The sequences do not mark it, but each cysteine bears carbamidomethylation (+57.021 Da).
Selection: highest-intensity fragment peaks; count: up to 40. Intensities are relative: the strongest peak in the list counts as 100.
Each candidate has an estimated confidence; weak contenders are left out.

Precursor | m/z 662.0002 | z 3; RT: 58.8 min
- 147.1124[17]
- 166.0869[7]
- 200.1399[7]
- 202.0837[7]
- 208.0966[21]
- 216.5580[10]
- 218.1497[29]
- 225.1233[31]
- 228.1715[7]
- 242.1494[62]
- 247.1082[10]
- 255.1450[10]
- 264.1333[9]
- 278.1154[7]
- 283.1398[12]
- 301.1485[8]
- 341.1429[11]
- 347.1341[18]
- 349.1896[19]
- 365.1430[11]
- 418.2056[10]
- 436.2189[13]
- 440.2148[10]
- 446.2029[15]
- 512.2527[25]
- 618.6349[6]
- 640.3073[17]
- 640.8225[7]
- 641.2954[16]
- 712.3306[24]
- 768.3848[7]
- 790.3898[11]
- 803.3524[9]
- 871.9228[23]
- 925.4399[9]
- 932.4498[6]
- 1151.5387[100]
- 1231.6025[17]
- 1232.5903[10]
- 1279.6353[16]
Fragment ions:
ion	m/z
y(1) +K	147.1124
y(2) +A	218.1497
y(3) +M	349.1896
y(4) +Y	512.2527
y(5) +E	641.2954
y(6) +A	712.3306
y(8) +NV	925.4399
y(10) +PE	1151.5387
y(11) +K	1279.6353
y(15)^2	790.3898
y(16)^2 +Y	871.9228
b(2) +IQ	242.1494
y(2)-H2O	200.1399
b(2)-NH3	225.1233
int GGS	202.0837
int VK	228.1715
int YGG	278.1154
int GGSV	301.1485
int PEN	341.1429
int YGGS	365.1430
int PENV	440.2148
Leading candidate: IQYGGSVKPENVAEYMAK (99%)
Formula: C88H138N22O28S | Error: +0.8 ppm | Share of listed intensity explained: 68% | Bonds covered: 11 of 17 | Taxon: Streptococcus mutans | Measured neutral mass: 1982.979 Da

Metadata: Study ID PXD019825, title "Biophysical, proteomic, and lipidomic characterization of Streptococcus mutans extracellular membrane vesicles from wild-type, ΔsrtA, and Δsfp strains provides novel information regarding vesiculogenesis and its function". The material is from Streptococcus mutans serotype C. Experimental condition: material: cytoplasmic membrane; medium: Terleckyj defined medium; genotype: sfp deletion. The sample was digested using trypsin. The instrument used was Q Exactive HF.